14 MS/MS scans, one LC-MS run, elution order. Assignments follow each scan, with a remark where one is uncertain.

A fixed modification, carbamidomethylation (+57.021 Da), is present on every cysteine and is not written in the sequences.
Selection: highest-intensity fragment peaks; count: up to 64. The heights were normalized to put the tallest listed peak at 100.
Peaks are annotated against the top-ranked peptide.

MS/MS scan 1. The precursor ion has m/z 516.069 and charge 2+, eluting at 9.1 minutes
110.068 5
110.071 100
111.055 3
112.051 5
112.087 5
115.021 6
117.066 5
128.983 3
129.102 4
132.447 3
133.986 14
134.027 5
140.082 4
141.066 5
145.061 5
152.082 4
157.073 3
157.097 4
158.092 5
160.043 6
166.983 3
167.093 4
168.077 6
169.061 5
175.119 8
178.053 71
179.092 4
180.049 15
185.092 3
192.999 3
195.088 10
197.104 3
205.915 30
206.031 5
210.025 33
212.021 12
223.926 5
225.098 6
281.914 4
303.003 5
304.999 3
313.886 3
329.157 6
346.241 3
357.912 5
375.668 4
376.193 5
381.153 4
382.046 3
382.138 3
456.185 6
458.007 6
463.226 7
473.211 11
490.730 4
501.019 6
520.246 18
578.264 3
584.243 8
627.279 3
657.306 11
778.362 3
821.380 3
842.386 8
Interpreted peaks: none
Top hit: no reliable match

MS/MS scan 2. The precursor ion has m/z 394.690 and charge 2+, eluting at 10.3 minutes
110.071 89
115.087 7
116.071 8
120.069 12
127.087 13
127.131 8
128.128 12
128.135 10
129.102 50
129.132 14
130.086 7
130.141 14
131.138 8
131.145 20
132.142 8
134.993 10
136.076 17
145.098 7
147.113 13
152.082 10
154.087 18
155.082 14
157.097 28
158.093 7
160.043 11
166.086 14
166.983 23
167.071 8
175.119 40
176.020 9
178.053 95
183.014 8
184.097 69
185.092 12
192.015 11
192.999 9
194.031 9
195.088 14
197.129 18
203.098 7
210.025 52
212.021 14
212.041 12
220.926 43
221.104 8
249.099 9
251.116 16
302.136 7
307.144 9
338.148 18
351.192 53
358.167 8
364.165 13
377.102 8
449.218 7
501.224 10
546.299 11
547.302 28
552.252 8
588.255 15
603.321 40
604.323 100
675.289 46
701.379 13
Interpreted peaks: none
Top hit: not identified

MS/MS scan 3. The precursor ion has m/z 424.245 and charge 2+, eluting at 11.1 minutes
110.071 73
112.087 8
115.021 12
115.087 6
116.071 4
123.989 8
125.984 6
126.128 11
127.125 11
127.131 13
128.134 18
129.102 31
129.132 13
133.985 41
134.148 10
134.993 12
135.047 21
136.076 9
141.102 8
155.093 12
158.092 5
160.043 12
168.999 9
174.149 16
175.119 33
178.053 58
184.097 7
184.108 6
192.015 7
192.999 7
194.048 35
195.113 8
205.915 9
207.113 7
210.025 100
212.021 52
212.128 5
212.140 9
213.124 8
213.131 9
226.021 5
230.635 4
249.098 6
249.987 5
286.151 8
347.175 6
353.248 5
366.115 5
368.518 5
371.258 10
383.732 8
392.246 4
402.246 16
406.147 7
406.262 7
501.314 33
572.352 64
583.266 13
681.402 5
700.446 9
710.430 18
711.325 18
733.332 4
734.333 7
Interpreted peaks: {"175.119": "y1 +R", "402.246": "y3 +VQ", "501.314": "y4 +V", "572.352": "y5 +A", "700.446": "y6 +K", "347.175": "b3 +M[+15.9949]KA", "158.092": "y1-17", "286.151": "y2-17", "212.140": "b2-64", "392.246": "parent-64^2", "112.087": "immonium R-17"}
Top hit: M[+15.9949]KAVVQR [fairly high]
Species: Mus musculus | Residues the ladder does not order: V5-Q6

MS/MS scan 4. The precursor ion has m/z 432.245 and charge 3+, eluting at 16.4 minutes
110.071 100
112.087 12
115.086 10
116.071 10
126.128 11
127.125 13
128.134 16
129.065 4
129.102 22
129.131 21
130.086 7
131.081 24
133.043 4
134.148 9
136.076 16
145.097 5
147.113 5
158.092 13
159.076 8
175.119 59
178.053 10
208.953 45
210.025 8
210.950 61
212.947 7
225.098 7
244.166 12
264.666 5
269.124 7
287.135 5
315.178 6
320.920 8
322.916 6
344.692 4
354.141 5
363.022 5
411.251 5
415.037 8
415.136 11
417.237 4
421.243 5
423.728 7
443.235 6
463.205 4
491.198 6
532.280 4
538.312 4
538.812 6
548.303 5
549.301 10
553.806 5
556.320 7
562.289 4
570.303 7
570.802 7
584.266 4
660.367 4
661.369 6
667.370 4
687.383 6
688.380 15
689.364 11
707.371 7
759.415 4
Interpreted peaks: none
Top hit: no peptide assigned

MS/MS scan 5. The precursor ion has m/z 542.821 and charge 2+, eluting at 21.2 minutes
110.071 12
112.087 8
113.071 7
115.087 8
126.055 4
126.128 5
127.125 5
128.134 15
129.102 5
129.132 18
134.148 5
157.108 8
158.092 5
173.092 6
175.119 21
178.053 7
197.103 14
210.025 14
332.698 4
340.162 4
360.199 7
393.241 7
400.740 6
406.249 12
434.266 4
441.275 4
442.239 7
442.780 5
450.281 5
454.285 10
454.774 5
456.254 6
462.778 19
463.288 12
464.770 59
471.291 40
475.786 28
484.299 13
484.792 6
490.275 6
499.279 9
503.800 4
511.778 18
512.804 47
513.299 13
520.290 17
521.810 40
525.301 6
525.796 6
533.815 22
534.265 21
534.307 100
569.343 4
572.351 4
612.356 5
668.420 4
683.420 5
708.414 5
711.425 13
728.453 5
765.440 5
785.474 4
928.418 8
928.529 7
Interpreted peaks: {"175.119": "y1 +R", "360.199": "y3 +GQ", "785.474": "y6 +RRL", "393.241": "y6^2", "456.254": "b4", "612.356": "b5 +R", "157.108": "y1-18", "158.092": "y1-17", "441.275": "y7-17^2", "708.414": "b6-17", "765.440": "b7-17", "533.815": "parent-18^2", "534.307": "parent-17^2", "112.087": "immonium R-17"}
Top hit: DALRRLGQR [medium]

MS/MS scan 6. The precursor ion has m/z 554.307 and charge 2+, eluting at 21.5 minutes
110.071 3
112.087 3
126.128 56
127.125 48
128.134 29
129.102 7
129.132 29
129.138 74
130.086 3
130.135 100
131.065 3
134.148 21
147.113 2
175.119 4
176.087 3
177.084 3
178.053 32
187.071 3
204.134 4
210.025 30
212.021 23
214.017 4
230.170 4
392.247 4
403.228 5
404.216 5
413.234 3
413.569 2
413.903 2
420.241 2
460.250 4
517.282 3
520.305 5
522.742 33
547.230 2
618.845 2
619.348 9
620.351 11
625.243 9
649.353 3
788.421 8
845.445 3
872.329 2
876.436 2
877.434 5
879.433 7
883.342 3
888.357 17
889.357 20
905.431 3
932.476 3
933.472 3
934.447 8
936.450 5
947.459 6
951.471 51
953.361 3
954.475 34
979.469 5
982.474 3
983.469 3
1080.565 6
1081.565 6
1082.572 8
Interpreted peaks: none
Top hit: unknown

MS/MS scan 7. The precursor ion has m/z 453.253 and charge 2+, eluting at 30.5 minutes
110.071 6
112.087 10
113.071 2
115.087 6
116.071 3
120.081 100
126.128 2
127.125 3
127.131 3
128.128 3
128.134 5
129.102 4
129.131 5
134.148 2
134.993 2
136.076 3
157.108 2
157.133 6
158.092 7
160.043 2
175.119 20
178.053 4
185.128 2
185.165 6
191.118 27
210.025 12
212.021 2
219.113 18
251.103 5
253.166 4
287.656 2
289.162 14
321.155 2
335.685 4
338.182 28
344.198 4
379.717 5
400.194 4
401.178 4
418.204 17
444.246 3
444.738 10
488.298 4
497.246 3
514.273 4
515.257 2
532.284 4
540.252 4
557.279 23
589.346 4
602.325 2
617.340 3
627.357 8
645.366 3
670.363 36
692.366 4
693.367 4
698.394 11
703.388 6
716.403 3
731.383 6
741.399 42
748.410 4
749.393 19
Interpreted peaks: {"175.119": "y1 +R", "289.162": "y3 +GG", "287.656": "y5^2 +ER", "344.198": "y6^2 +L", "379.717": "y7^2 +A", "219.113": "b2 +FA", "617.340": "b5 +LER", "731.383": "b7 +GG", "157.108": "y1-18", "158.092": "y1-17", "557.279": "y5-17", "670.363": "y6-17", "335.685": "y6-17^2", "741.399": "y7-17", "191.118": "a2", "589.346": "a5", "703.388": "a7", "444.246": "parent-18^2", "444.738": "parent-17^2", "157.133": "int(AL-28)", "185.128": "int(AL)", "400.194": "int(ERGG)", "112.087": "immonium R-17", "120.081": "immonium F"}
Top hit: FALERGGR [very low]

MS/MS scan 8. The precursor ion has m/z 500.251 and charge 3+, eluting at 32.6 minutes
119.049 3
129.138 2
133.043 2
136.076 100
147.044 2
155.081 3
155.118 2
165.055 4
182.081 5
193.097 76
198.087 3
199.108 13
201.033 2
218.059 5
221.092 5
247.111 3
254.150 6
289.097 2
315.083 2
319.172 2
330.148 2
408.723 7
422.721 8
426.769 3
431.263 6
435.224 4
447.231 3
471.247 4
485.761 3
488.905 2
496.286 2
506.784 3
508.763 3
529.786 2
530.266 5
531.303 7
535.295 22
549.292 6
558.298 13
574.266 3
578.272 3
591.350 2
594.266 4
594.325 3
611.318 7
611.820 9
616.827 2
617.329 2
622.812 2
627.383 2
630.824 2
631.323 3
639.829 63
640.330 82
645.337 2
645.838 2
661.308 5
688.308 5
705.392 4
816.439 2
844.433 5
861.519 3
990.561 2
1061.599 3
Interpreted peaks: none
Top hit: unassigned

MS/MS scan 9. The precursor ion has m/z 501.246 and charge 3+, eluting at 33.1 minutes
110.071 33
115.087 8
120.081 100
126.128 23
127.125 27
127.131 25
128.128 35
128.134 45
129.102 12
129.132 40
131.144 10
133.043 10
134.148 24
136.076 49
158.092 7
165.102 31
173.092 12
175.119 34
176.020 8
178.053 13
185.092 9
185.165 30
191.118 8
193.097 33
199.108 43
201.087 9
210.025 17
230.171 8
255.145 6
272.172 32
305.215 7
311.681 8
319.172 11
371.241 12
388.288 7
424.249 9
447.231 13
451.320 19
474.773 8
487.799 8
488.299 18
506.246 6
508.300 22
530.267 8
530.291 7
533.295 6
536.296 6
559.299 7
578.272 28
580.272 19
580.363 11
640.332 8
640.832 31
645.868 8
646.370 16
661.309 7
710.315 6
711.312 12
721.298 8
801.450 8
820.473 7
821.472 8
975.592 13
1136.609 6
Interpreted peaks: none
Top hit: no reliable match

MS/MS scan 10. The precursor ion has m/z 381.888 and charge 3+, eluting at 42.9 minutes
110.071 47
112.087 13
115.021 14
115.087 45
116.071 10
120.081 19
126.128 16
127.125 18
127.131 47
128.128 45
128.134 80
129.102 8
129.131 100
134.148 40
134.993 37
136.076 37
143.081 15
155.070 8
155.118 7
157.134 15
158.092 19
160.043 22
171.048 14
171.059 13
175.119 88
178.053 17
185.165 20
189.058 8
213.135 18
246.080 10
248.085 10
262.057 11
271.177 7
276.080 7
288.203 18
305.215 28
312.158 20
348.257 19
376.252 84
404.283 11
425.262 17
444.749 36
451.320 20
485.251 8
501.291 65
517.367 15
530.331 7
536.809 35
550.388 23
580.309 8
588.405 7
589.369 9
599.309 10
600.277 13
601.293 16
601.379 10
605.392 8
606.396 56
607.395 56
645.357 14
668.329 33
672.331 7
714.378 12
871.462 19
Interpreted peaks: {"175.119": "y1 +R", "288.203": "y2 +L", "530.331": "y4 +EI", "645.357": "y5 +D", "444.749": "y7^2 +SR", "501.291": "y8^2 +L", "536.809": "y9^2 +A", "143.081": "b2 +AA", "158.092": "y1-17", "271.177": "y2-17", "871.462": "y7-17", "115.087": "a2", "112.087": "immonium R-17"}
Top hit: AALSRDEILR [high]
Species: Mus musculus | Residues the ladder does not order: S4-R5, E7-I8

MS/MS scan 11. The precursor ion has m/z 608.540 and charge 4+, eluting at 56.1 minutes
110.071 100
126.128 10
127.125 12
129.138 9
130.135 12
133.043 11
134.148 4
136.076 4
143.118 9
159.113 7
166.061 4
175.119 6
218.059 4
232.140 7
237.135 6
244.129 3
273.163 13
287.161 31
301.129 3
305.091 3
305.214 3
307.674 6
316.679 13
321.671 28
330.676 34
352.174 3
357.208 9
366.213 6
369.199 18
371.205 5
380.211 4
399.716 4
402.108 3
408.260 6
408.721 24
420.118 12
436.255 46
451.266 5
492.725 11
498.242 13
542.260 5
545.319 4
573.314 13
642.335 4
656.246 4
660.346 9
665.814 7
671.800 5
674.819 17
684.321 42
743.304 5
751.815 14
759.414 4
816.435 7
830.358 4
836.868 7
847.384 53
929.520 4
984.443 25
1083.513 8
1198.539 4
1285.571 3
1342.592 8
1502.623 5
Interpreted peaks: none
Top hit: no peptide assigned

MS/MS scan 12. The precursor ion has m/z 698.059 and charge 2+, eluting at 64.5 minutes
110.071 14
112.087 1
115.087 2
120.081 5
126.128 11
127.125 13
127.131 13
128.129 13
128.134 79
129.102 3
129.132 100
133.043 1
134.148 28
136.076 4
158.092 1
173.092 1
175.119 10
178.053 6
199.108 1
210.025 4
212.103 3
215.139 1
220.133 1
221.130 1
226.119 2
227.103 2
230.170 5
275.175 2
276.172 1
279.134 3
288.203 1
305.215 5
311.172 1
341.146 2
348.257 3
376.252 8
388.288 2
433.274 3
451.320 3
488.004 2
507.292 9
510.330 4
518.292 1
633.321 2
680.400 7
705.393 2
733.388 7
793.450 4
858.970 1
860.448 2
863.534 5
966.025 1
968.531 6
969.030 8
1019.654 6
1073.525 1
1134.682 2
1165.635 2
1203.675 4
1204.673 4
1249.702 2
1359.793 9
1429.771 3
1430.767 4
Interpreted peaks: none
Top hit: no reliable match

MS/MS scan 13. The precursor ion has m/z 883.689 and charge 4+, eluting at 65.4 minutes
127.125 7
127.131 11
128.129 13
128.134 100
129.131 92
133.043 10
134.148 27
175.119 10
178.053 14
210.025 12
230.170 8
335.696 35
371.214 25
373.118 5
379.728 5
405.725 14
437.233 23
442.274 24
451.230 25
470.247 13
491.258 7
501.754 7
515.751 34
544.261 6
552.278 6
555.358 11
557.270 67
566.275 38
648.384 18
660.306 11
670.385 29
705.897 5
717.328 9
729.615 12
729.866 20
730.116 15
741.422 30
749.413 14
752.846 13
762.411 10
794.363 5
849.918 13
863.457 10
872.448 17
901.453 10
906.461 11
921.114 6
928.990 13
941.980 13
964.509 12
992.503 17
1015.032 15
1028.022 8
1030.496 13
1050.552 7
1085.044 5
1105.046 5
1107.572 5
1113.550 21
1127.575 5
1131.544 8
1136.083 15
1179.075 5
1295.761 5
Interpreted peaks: none
Top hit: unknown

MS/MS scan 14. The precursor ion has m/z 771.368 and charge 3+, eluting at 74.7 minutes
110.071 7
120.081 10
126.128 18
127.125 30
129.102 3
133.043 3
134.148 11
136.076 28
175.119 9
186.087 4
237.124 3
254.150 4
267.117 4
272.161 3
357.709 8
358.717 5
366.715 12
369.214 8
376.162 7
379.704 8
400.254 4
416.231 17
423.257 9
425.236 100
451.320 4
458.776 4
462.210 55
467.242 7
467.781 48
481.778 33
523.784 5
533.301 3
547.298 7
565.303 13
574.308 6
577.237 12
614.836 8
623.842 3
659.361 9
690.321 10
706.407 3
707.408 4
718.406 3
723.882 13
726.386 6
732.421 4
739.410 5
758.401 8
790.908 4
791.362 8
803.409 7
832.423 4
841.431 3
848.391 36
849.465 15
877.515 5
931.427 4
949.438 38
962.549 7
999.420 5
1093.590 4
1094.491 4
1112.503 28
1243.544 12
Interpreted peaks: none
Top hit: unidentified

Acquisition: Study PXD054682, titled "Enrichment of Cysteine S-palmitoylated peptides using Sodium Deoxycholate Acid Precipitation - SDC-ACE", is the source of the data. Species in the dataset: Acyrthosiphon pisum and Mus musculus. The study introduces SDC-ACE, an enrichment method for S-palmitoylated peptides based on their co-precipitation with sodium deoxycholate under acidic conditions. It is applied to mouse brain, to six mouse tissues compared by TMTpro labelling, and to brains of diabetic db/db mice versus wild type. Carbonate membrane enrichment, NEM blocking of free cysteines, Lys-C/trypsin digestion, TMTpro labelling, SDC acid precipitation, DTT de-palmitoylation and iodoacetamide alkylation, high-pH RP fractionation into 20 fractions; nanoLC C18, Orbitrap Exploris 480, HCD. Sample conditions: material: tissue membrane protein fraction (pooled TMT mix of six tissues); tmt channels: kidney, heart, brain, liver, brown adipose tissue, white adipose tissue (2 replicates each), tissue mixture; extract: SDC-ACE enriched de-palmitoylated peptides; method: TMTpro labelling, high pH RP fractionation, Orbitrap Exploris 480, HCD; fraction: high pH fraction 03. Digestion: trypsin. These are HCD spectra.